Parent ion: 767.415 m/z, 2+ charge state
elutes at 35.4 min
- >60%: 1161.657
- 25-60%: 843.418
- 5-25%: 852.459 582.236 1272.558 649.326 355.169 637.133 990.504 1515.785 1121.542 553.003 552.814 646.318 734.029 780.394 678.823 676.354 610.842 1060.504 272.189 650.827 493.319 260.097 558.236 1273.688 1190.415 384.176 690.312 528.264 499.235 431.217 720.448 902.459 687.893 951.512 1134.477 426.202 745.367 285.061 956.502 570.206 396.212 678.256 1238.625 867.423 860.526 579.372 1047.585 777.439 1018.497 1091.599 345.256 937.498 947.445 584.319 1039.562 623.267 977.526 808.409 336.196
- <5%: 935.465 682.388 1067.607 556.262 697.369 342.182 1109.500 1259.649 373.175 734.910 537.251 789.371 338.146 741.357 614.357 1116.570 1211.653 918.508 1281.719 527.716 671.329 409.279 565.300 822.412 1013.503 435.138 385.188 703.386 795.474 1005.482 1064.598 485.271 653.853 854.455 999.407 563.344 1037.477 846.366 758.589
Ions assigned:
852.459: y7
951.512: y8 +V
1064.598: y9 +L
1161.657: y10 +P
373.175: b4
682.388: b7 +PLV
795.474: b8 +I
1047.585: y9-NH3
355.169: b4-H2O
565.300: b6-H2O
777.439: b8-H2O
Proposed peptides:
1) GN(+0.98)SLPLVITFSQEK (about even, 60%)
2) something unlisted (about even, 40%)
Precursor neutral mass: 1532.815 Da

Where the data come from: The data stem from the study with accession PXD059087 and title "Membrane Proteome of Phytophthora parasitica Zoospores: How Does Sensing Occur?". Species sampled: Phytophthora nicotianae. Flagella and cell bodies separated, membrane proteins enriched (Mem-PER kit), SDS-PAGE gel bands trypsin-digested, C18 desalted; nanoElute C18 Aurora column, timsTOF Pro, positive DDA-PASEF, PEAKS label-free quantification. Peptides were generated by digestion with trypsin. Data acquired on timsTOF Pro.